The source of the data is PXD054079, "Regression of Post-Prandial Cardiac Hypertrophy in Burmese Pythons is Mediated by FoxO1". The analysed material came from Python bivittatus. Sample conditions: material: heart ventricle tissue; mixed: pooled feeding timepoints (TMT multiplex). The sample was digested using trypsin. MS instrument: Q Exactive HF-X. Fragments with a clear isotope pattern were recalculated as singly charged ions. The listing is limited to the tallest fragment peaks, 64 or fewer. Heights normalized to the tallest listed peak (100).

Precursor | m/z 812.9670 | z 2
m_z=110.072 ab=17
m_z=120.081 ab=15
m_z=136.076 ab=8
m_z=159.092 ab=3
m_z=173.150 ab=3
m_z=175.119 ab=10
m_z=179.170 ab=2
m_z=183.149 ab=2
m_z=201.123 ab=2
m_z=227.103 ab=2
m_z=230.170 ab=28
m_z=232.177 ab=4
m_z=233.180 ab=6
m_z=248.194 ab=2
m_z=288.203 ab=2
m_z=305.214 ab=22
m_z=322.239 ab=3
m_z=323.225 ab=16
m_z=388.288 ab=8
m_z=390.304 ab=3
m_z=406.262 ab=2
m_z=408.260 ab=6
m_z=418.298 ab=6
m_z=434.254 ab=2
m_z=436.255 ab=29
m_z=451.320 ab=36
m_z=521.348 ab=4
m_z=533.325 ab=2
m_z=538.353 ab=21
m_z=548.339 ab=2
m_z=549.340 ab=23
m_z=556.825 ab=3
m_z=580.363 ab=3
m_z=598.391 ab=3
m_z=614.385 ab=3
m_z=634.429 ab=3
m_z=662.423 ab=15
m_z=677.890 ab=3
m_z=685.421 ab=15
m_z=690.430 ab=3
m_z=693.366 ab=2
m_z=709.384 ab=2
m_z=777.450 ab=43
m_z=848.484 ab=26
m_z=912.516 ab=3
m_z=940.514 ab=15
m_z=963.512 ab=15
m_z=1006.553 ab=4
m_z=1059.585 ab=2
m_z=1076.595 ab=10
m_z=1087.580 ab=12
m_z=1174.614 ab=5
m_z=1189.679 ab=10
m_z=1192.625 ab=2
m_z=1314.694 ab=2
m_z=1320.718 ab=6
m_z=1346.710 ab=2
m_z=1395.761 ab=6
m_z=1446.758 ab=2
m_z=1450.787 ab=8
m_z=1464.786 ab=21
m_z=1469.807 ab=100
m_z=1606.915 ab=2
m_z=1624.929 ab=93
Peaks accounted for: 1624.929 p; 777.450 b4; 451.320 y1; 436.255 b1; 848.484 y4; 549.340 b2; 305.214 tag ion; 538.353 y2; 940.514 b5; 120.081 imm F; 963.512 y5; 685.421 y3; 662.423 b3; 1087.580 b6; 1076.595 y6; 1189.679 y7; 136.076 imm Y; 408.260 a1; 1174.614 b7; 521.348 a2; 912.516 a5; 634.429 a3; 1059.585 a6
Candidate: (tmtpro)-MLLDYFSK(tmtpro) (very strong)
Theoretical neutral mass: 1623.9191 Da | Explained intensity: 59% | Bonds covered: 7 of 7 | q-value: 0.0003 | Protein's organism: Python bivittatus | Measured neutral mass: 1623.919 Da